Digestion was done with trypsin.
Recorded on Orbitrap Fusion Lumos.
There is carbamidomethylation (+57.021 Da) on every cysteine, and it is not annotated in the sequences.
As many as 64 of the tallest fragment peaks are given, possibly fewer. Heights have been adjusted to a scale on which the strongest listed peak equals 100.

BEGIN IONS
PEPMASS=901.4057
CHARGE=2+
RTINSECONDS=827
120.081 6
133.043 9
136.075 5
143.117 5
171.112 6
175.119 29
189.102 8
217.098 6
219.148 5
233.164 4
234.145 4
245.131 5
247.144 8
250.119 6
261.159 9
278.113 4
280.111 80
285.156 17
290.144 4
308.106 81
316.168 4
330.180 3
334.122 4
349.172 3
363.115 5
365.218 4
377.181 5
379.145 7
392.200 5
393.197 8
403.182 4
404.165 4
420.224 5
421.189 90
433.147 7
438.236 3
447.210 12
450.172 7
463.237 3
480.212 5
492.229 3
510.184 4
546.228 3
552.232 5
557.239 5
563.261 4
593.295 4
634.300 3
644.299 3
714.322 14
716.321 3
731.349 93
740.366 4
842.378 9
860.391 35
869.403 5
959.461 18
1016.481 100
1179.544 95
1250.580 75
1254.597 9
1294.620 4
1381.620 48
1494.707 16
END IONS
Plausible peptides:
- CFLMAYGVEPALCDR | 0.99
Modified residues: only the fixed ones
Calculated monoisotopic mass: 1800.7997 Da
Precursor error: -1.6 ppm
Explained intensity: 84%
Bond coverage: 13 of 14
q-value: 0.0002
Observed mass: 1800.797 Da
Ion assignments:
m/z 120.081: Imm-F
m/z 133.043: a1
m/z 136.075: Imm-Y
m/z 175.119: y1
m/z 233.164: internal FL-CO
m/z 245.131: internal LM
m/z 261.159: internal FL
m/z 280.111: a2
m/z 290.144: y2
m/z 308.106: b2
m/z 316.168: internal LMA
m/z 392.200: internal FLM
m/z 393.197: a3
m/z 403.182: b3-H2O
m/z 421.189: b3
m/z 433.147: y3-NH3
m/z 450.172: y3
m/z 463.237: internal FLMA
m/z 546.228: y4-NH3
m/z 552.232: b4
m/z 557.239: internal PALCD
m/z 563.261: y4
m/z 634.300: y5
m/z 714.322: y6-NH3
m/z 731.349: y6
m/z 842.378: y7-H2O
m/z 860.391: y7
m/z 959.461: y8
m/z 1016.481: y9
m/z 1179.544: y10
m/z 1250.580: y11
m/z 1381.620: y12
m/z 1494.707: y13